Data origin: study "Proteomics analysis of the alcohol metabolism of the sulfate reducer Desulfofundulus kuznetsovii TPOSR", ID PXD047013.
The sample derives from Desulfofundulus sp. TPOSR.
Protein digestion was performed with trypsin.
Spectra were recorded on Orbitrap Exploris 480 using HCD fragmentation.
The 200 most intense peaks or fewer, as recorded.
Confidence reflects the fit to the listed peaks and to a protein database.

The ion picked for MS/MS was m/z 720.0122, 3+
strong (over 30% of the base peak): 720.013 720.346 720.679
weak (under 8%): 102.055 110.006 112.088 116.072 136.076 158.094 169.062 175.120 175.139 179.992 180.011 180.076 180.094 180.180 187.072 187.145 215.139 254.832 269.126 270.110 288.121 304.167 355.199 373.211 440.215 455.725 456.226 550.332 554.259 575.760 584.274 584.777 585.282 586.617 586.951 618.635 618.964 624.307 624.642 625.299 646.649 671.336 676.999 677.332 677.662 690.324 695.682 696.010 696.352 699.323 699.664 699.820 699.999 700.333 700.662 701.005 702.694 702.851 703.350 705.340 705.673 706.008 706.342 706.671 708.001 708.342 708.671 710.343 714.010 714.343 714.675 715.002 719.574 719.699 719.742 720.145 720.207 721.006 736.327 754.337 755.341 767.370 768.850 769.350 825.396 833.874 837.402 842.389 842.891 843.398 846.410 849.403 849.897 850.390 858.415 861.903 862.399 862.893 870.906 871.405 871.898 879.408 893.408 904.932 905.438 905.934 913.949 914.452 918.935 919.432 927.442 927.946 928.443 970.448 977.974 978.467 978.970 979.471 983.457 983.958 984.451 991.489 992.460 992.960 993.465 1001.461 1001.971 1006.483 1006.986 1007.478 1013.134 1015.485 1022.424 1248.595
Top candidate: EGTLGFRTEQEK(fo)EASYER
Reliability: 0.80
Other possibilities: nothing close
Neutral mass: 2157.015 Da
Peak identities: a1 = 102.055; immonium R-NH3 = 112.088; immonium Y = 136.076; y1-NH3 = 158.094; b2-H2O = 169.062; y1 = 175.120; b2 = 187.072; TL-CO internal = 187.145; TL internal = 215.139; b3-H2O = 270.110; b3 = 288.121; y2 = 304.167; b5-H2O = 440.215; y7++ = 455.725; y7++ isotope = 456.226; y4 = 554.259; y9-NH3++ = 575.760; y9++ = 584.274; y9++ isotope = 584.777; y9++ 2nd isotope = 585.282; y15+++ = 624.307; y15+++ isotope = 624.642; y5 = 625.299; y17+++ = 676.999; y17+++ isotope = 677.332; y17+++ 2nd isotope = 677.662; y11-H2O++ = 690.324; y11++ = 699.323; y11++ isotope = 699.820; b12++ = 702.851; b12++ isotope = 703.350; parent-H2O+++ = 714.010; parent-H2O+++ isotope = 714.343; parent-H2O+++ 2nd isotope = 714.675; parent+++ = 720.013; parent+++ isotope = 720.346; parent+++ 2nd isotope = 720.679; y6-H2O = 736.327; y6 = 754.337; y6 isotope = 755.341; b13++ = 767.370; y12-NH3++ = 768.850; y12-NH3++ isotope = 769.350; b15-H2O++ = 837.402; y13-NH3++ = 842.389; y13-NH3++ isotope = 842.891; y13-NH3++ 2nd isotope = 843.398; b15++ = 846.410; y14-NH3++ = 870.906; y14-NH3++ isotope = 871.405; y14++ = 879.408; y7-NH3 = 893.408; b16-H2O++ = 918.935; b16-H2O++ isotope = 919.432; y15-NH3++ = 927.442; y15-NH3++ isotope = 927.946; y15-NH3++ 2nd isotope = 928.443; y16-NH3++ = 977.974; b17-H2O++ = 983.457; b17-H2O++ isotope = 983.958; b17-H2O++ 2nd isotope = 984.451; b9 = 991.489; b17++ = 992.460; b17++ isotope = 992.960; b17++ 2nd isotope = 993.465; y17-NH3++ = 1006.483; y17-NH3++ isotope = 1006.986; y8-NH3 = 1022.424; b11 = 1248.595